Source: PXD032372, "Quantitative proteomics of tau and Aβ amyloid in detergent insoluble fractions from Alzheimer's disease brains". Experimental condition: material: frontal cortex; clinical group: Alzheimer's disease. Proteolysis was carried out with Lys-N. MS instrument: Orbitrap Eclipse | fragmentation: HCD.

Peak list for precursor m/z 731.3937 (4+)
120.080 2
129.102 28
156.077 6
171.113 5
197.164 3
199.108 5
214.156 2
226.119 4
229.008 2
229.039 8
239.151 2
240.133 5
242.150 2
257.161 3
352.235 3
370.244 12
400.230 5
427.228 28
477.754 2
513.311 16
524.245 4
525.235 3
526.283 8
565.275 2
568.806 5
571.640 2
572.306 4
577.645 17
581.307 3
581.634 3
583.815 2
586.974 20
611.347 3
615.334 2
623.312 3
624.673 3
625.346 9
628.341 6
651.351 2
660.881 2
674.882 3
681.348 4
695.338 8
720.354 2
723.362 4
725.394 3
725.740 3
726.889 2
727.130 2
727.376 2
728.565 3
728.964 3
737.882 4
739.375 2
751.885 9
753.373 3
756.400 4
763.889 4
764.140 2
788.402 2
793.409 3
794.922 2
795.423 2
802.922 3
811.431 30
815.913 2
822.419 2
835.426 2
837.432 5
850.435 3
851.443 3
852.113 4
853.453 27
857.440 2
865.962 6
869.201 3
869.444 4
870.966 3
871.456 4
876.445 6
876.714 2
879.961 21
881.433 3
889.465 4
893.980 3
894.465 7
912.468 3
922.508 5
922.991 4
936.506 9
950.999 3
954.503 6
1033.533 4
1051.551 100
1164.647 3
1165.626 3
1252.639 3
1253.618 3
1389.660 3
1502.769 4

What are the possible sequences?
KQLPSAGPDKNLVTGDHIPTPQDLPQR
How sure: almost certain

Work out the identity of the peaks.
mz,ion
1051.551,y9
811.431,b16++
427.228,y7++
853.453,y7
879.961,b17++
586.974,b17+++
513.311,y4
370.244,b3
625.346,b12++
936.506,b18++
526.283,y9++
894.465,b9
876.445,b9-H2O
628.341,y5
954.503,y8
240.133,b2-NH3
171.113,internal-PT-CO
199.108,internal-PT
837.432,y15++
400.230,y3
568.806,b11++
871.456,b17-NH3++
1033.533,y9-H2O
756.400,y6
226.119,internal-PQ
889.465,y25+++
870.966,b17-H2O++
624.673,b18+++
674.882,b13++
257.161,b2
802.922,b16-NH3++
893.980,y16++
1164.647,y10
950.999,y17++
352.235,b3-H2O
242.150,internal-QL
727.130,prec-NH3++++
477.754,y8++
239.151,b2-H2O
120.080,b2-H2O++
651.351,y11++
727.376,prec-NH3++++ 13C
214.156,internal-QL-CO
739.375,y6-NH3
726.889,prec-H2O++++